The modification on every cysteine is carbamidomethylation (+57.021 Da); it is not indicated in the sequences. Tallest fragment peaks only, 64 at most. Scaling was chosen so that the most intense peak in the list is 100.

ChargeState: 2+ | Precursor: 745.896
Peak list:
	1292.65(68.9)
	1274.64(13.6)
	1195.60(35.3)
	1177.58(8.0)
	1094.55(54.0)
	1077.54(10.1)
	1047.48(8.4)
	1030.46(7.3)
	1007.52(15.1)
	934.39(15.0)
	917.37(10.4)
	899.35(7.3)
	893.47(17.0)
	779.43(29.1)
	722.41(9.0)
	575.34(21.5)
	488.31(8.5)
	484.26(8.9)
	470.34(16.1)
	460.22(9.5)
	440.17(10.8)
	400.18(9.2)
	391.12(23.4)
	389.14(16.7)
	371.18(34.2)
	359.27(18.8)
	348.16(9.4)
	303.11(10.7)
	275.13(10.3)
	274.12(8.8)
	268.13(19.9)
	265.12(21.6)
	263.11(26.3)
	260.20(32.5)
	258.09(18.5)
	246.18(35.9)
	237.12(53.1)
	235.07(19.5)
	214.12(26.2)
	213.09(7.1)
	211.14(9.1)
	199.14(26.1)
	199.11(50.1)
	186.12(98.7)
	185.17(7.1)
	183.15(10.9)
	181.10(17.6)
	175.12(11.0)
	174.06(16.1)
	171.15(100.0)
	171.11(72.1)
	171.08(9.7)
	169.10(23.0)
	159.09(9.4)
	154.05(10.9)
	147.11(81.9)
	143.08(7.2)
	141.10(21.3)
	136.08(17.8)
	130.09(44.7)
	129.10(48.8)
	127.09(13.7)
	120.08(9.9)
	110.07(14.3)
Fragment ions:
* 171.15 = a2
* 147.11 = y1
* 171.11 = int. PT-CO
* 1292.65 = y12
* 1094.55 = y10
* 199.11 = int. PT
* 129.10 = y1-H2O
* 130.09 = y1-NH3
* 246.18 = y2
* 1195.60 = y11
* 779.43 = y7
* 199.14 = b2
* 575.34 = y5
* 359.27 = y3
* 181.10 = int. PT-H2O
* 893.47 = y8
* 1007.52 = y9
* 1274.64 = y12-H2O
* 120.08 = imm F
* 400.18 = int. PTSN
* 722.41 = y6
* 488.31 = y4
* 1177.58 = y11-H2O
First choice: VVPTSNNGFSEIVK (99%)
Modified residues: none | Molecular formula: C66H107N17O22 | Intensity explained: 52% | Cleavages seen: 12 of 13 | Neutral mass: 1489.777 Da | Residues whose order the peaks leave open: none

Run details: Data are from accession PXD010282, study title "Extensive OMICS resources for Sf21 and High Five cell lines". Species listed for the study: Spodoptera frugiperda and Trichoplusia ni. Conditions of this sample: strain: Sf21; material: cells; extract: tryptic peptides, high pH reversed-phase prefractionated; method: MaxQuant Andromeda peak list, HCD FTMS. The proteins had been digested by trypsin. Multiply charged fragments may be listed at their singly charged m/z, since the data were charge-deconvoluted.